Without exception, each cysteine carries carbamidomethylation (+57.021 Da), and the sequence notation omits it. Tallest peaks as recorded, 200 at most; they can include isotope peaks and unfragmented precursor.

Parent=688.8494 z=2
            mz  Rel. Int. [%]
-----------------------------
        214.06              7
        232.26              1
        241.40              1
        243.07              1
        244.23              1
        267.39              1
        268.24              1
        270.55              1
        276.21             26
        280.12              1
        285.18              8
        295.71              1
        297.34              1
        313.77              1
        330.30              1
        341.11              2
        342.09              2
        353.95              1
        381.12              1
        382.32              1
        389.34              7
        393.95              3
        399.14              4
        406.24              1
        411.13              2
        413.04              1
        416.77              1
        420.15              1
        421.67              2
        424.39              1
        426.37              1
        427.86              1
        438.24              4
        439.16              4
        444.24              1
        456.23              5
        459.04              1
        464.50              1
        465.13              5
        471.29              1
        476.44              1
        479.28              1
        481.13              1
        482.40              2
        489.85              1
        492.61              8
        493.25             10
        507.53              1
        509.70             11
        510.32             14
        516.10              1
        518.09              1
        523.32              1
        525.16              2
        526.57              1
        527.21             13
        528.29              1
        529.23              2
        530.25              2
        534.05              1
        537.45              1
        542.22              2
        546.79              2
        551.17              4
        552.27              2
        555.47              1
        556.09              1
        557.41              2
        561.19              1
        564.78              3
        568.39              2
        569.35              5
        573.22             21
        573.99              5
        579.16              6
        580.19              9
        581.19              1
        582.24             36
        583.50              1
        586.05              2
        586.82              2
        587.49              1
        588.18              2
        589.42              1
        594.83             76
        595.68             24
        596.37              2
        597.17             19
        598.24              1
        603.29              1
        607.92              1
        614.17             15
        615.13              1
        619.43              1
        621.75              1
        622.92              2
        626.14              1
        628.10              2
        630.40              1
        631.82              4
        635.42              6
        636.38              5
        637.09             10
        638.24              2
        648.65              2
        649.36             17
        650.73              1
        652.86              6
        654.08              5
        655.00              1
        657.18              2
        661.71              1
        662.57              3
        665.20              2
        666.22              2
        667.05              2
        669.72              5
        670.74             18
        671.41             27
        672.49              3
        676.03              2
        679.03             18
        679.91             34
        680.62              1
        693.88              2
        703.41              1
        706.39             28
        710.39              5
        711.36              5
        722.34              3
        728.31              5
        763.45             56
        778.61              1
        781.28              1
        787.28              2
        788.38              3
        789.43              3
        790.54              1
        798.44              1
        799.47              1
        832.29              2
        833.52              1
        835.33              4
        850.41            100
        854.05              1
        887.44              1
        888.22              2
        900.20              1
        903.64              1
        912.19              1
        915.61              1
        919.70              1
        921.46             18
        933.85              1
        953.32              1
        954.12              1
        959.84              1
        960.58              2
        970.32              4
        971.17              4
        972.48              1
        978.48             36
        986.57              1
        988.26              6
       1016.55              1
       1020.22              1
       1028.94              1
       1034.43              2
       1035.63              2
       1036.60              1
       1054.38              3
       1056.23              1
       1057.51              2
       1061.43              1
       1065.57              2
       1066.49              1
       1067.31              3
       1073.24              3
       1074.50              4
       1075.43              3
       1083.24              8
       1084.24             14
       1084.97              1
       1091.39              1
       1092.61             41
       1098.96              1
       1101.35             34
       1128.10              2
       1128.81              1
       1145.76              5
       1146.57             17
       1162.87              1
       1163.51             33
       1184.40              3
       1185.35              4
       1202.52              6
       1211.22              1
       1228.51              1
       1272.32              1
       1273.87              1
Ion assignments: y2 +TR = 276.21, y3 +I = 389.34, y5 +PY = 649.36, y6 +G = 706.39, y7 +G = 763.45, y8 +S = 850.41, y9 +A = 921.46, y10 +G = 978.48, y11 +N = 1092.61, y12 +A = 1163.51, y12++ = 582.24, y13++ +V = 631.82, b2 +NV = 214.06, b3 +A = 285.18, b4 +N = 399.14, b5 +G = 456.23, b6 +A = 527.21, b7 +S = 614.17, b8 +G = 671.41, b9 +G = 728.31, b12 +PYI = 1101.35, b13 +T = 1202.52, y11-H2O = 1074.50, y12-NH3 = 1146.57, y12-H2O++ = 573.22, b5-H2O = 438.24, b5-NH3 = 439.16, b6-NH3 = 510.32, b7-NH3 = 597.17, b9-H2O = 710.39, b11-H2O = 970.32, precursor-H2O++ = 679.91, b6 isotope = 528.29, b7-NH3 isotope = 598.24, b7 isotope = 615.13, b8 isotope = 672.49
Candidate: NVANGASGGPYITR [0.99]
Modified residues: none; Chemical formula: C58H93N19O20; Precursor error: -0.1 ppm; Matched intensity: 58%; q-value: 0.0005; Source protein: Non-specific lipid-transfer protein (Os01g0822900, A0A8J8Y712); Protein positions: 81-94; Organism: Oryza sativa; Residues the ladder does not order: P10-Y11

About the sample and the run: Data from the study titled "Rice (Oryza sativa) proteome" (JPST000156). Sample: Oryza sativa. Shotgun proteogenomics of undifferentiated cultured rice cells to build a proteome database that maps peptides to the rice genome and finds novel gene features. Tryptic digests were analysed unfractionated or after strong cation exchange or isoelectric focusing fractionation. The sample: material: undifferentiated cultured cells; extract: tryptic digest; fraction: SCX fraction 1. Enzymatic digestion was performed using trypsin. What were the spectra measured on? LTQ Orbitrap. The fragment scans are low resolution (about ±0.5 m/z).